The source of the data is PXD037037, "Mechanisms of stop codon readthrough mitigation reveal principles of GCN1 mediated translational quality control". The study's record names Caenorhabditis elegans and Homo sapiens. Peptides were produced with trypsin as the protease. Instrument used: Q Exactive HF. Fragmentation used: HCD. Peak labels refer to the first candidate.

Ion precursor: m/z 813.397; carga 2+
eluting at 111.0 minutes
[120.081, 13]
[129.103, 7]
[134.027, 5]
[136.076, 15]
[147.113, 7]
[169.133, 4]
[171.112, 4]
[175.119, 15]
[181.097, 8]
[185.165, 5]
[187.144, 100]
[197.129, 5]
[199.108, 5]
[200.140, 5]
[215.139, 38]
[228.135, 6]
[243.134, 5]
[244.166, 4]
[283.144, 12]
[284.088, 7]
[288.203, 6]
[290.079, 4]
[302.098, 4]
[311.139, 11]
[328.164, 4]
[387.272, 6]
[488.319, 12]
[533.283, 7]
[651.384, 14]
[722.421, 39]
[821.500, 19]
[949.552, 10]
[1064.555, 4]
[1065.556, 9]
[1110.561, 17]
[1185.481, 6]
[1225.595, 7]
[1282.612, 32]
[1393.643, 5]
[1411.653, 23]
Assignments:
175.119 y1 +R
288.203 y2 +I
387.272 y3 +V
488.319 y4 +T
651.384 y5 +Y
722.421 y6 +A
1110.561 y9 +C[+57.0215]Q[+0.9840]V
1225.595 y10 +D
1282.612 y11 +G
1411.653 y12 +E
215.139 b2 +TL
1393.643 y12-H2O
197.129 b2-H2O
187.144 a2
171.112 VA internal
243.134 LE internal
284.088 EGD-H2O internal
290.079 C[+57.0215]Q[+0.9840] internal
302.098 EGD internal
136.076 immonium Y
What it could be: {"TLEGDC[+57.0215]Q[+0.9840]VAYTVIR": 0.98}
Share of listed intensity explained: 70% | Bond coverage: 10 of 13 | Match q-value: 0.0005 | Observed mass: 1624.779 Da | Residues whose order the peaks leave open: T1-L2, C6-V8